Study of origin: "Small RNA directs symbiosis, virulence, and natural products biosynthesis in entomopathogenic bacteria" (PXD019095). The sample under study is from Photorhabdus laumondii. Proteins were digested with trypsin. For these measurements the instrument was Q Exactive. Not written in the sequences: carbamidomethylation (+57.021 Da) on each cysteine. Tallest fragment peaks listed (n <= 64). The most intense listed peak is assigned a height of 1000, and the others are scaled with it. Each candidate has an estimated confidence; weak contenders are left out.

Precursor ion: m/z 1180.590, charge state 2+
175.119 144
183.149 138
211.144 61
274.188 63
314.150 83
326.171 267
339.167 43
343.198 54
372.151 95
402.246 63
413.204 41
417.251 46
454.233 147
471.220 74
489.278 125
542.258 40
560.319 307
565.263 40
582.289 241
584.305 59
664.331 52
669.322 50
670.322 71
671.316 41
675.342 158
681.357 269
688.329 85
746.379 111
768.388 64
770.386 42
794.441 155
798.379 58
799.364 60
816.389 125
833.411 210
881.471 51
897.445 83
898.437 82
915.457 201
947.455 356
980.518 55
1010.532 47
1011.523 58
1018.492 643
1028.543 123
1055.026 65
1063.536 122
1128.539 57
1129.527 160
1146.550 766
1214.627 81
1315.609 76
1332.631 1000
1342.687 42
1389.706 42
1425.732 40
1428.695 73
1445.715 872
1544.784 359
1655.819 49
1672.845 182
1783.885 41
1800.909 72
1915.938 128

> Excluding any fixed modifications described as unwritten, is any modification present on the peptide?
None.

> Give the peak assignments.
175.119 (y1 +R) | 274.188 (y2 +V) | 402.246 (y3 +Q) | 489.278 (y4 +S) | 560.319 (y5 +A) | 675.342 (y6 +D) | 746.379 (y7 +A) | 833.411 (y8 +S) | 947.455 (y9 +N) | 1018.492 (y10 +A) | 1146.550 (y11 +Q) | 1332.631 (y12 +W) | 1445.715 (y13 +L) | 1544.784 (y14 +V) | 1672.845 (y15 +Q) | 1915.938 (y17 +DQ) | 1063.536 (y19++ +PI) | 688.329 (b6) | 816.389 (b7 +Q) | 915.457 (b8 +V) | 1028.543 (b9 +L) | 1214.627 (b10 +W) | 1342.687 (b11 +Q) | 1128.539 (y11-H2O) | 1129.527 (y11-NH3) | 565.263 (y11-NH3++) | 1315.609 (y12-NH3) | 1428.695 (y13-NH3) | 1655.819 (y15-NH3) | 1055.026 (y19-NH3++) | 314.150 (b3-H2O) | 542.258 (b5-H2O) | 670.322 (b6-H2O) | 798.379 (b7-H2O) | 799.364 (b7-NH3) | 897.445 (b8-H2O) | 898.437 (b8-NH3) | 1010.532 (b9-H2O) | 1011.523 (b9-NH3) | 183.149 (int(PI-CO)) | 211.144 (int(PI)) | 326.171 (int(PID)) | 372.151 (int(DQQ)) | 413.204 (int(SPID)) | 454.233 (int(PIDQ)) | 471.220 (int(DQQV)) | 582.289 (int(PIDQQ)) | 681.357 (int(PIDQQV)) | 671.316 (b6-H2O isotope)

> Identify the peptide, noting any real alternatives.
FSPIDQQVLWQANSADASQVR
Conf.: 99%